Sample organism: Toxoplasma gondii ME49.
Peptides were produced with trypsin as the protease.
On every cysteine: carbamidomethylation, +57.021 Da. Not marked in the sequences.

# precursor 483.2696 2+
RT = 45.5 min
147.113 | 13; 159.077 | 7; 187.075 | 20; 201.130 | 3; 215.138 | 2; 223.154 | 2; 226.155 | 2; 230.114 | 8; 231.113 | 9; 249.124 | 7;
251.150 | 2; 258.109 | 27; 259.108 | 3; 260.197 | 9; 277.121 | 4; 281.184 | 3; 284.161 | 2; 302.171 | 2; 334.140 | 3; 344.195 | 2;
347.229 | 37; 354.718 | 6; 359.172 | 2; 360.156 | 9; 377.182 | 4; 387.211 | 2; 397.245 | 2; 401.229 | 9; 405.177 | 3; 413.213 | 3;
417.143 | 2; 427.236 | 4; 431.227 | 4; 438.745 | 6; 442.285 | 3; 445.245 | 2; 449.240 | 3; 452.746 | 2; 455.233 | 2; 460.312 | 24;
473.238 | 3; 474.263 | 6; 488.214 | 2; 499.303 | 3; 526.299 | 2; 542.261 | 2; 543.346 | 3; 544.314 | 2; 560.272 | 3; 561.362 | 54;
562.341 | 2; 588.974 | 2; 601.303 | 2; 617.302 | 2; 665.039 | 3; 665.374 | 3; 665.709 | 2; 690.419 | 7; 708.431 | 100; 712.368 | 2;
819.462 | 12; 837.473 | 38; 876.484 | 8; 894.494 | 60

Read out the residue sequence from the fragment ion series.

The 2+ precursor at m/z 483.2696 corresponds to a neutral mass of 964.525 Da.

We read the y series from the C-terminus, starting from water plus a proton (19.018):
y1 147.113: +128.095 = K
y2 260.197: +113.084 = L/I
y3 347.229: +87.032 = S
y4 460.312: +113.083 = L/I
y5 561.362: +101.050 = T
y6 708.431: +147.069 = F
y7 837.473: +129.042 = E
y8 894.494: +57.021 = G
Last y -> MH+ (whole peptide): 71.04 = A

Beginning at a proton (1.007), read the b ions from the N-terminus:
b? 258.109: +257.102 = possibly A + W, or C(+57.02) + P, or E + Q
b? 405.177: +147.068 = F

The sequence assigned to this spectrum is AGEFTLSLK, and its computed mass is 964.523 Da. The steps do not tell L from I, so the letters chosen there are not shown by the ladders.

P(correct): 0.99
Explained peaks: 708.431: y6, 894.494: y8, 561.362: y5, 837.473: y7, 347.229: y3, 258.109: b3, 460.312: y4, 147.113: y1, 819.462: y7-H2O, 260.197: y2, 231.113: internal FT-H2O, 876.484: y8-H2O, 230.114: a3, 690.419: y6-H2O, 249.124: internal FT, 354.718: y6++, 474.263: parent-H2O++, 438.745: y8-H2O++, 377.182: a4, 277.121: internal EF, 449.240: internal FTLS, 281.184: y5++, 259.108: internal EF-H2O, 405.177: b4, 334.140: internal GEF, 543.346: y5-H2O, 284.161: internal TLS-H2O, 488.214: b5-H2O, 601.303: b6-H2O, 302.171: internal TLS, 215.138: internal TL